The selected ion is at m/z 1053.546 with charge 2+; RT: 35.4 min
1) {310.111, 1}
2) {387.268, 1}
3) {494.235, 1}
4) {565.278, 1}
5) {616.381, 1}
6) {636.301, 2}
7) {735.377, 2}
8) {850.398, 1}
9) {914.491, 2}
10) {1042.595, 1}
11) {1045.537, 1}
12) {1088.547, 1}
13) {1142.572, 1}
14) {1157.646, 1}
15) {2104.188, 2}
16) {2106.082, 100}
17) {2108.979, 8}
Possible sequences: {"AHDGLAAVDVDKPSDLDLVR": "90%"}
Modified residues: none | Calculated mass: 2105.0753 Da | Explained intensity: 87% | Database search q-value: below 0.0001 | Organism: Caulobacter vibrioides
Fragment ions: {"2106.082": "prec", "735.377": "b8", "636.301": "b7", "914.491": "y8", "565.278": "b6", "1042.595": "y9", "850.398": "b9", "387.268": "y3", "494.235": "b5"}

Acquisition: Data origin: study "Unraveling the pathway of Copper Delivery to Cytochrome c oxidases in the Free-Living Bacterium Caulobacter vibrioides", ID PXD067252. Sample from Caulobacter vibrioides NA1000. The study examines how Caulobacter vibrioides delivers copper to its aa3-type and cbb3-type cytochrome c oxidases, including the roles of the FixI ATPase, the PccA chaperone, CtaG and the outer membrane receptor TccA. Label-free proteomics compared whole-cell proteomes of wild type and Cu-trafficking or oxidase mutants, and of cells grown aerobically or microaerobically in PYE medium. Sample details: strain: NA1000; material: whole cells. Proteins were cut into peptides with trypsin. The peptides were measured on timsTOF Pro.